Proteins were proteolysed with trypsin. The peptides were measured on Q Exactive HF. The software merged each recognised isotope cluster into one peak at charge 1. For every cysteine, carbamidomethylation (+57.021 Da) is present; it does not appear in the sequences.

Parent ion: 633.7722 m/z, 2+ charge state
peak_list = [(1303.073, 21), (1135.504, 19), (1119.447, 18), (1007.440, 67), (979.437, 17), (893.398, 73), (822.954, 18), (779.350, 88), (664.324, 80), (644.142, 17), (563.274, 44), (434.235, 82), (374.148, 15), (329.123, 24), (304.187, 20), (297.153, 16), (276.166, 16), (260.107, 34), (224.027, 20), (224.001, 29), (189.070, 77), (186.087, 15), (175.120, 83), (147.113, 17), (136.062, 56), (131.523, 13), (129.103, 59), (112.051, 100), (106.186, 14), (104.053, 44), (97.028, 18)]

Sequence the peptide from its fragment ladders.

The precursor sits at m/z 633.7722 with charge 2+, so the neutral mass is 1265.530 Da.

With water plus a proton (19.018) as the starting point, the y ladder from the C-terminus reads:
y1 175.120: +156.102 = R
y2 276.166: +101.046 = T
y4 434.235: +158.069 = possibly A + S, or G + T
y5 563.274: +129.039 = E
y6 664.324: +101.050 = T
y7 779.350: +115.026 = D
y8 893.398: +114.048 = N
y9 1007.440: +114.042 = N
y ion 1135.504: +128.064 = possibly Q, or A + G
From: last y ion; to: whole peptide (MH+); difference: 131.03 = M

Series: b; read from: N-terminus; start: a proton (1.007):
b2 189.070: +188.063 = possibly G + M, or S + T
b3 260.107: +71.037 = A
b4 374.148: +114.041 = N

The complement of y 1135.504 lies 57.03 from b 189.070: G

Reading, N- to C-terminus: MGANNDTE[158.069]TR (unresolved stretches are given as masses).

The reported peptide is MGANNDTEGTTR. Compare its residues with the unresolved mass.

GT accounts for the 158.069 gap (calc. 158.069).
The peptide's calculated mass is 1265.531 Da.

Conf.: secure
Interpreted peaks: 104.053 -> imm(M), 175.120 -> y_1, 186.087 -> int AN, 189.070 -> b_2, 260.107 -> b_3, 276.166 -> y_2, 374.148 -> b_4, 434.235 -> y_4, 563.274 -> y_5, 664.324 -> y_6, 779.350 -> y_7, 893.398 -> y_8, 1007.440 -> y_9, 1135.504 -> y_11